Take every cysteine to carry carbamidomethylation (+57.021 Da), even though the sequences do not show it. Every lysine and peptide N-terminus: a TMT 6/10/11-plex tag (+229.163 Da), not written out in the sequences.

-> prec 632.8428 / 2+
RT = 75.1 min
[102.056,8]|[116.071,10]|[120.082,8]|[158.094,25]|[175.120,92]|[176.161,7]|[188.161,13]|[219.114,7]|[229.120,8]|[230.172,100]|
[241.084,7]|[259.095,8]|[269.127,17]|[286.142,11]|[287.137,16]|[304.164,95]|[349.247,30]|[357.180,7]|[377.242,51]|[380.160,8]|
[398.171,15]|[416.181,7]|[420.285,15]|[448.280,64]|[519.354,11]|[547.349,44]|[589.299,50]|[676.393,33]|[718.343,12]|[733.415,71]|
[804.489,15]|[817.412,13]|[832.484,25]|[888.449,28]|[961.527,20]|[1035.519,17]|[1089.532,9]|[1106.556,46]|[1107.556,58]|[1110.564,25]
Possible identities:
* FAVEGVEER - 99%
PTMs: only the fixed ones
Calculated monoisotopic mass: 1263.6662 Da
Error: +3.8 ppm
Intensity explained: 79%
Bond coverage: 8 of 8
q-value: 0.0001
Source protein: ATP-dependent RNA helicase CshA (Dhaf_3118, B8G080)
Precursor neutral mass: 1263.671 Da
What each peak is: [(102.056, "imm E"), (120.082, "imm F"), (158.094, "y(1)-NH3"), (175.120, "y(1)"), (229.120, "int. VE"), (230.172, "tag ion"), (241.084, "int. EE-H2O"), (259.095, "int. EE"), (286.142, "int. VEG"), (287.137, "y(2)-NH3"), (304.164, "y(2)"), (349.247, "a(1)"), (357.180, "int. AVEG"), (377.242, "b(1)"), (416.181, "y(3)-NH3"), (420.285, "a(2)"), (448.280, "b(2)"), (519.354, "a(3)"), (547.349, "b(3)"), (589.299, "y(5)"), (676.393, "b(4)"), (718.343, "y(6)"), (733.415, "b(5)"), (804.489, "a(6)"), (817.412, "y(7)"), (832.484, "b(6)"), (888.449, "y(8)"), (961.527, "b(7)")]

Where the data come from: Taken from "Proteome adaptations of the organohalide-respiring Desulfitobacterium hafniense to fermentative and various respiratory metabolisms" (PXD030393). The specimen is from Desulfitobacterium hafniense DCB-2. Desulfitobacterium hafniense strain DCB-2 was grown in six conditions (pyruvate fermentation and five respiratory combinations of electron donors: pyruvate, lactate, H2; and acceptors: fumarate, the organohalide 3-chloro-4-hydroxyphenylacetate) to identify proteins linked to each energy metabolism. Triplicate cultures (18 samples) were split over two TMT10plex sets with a pooled bridge channel, each set fractionated into 12 OFF-Gel fractions. Recorded for this sample: strain: DCB-2; material: cells; extract: OFF-Gel peptide fraction; fraction: 01. The sample was digested using trypsin. MS/MS on Orbitrap Fusion Lumos, fragmentation by HCD.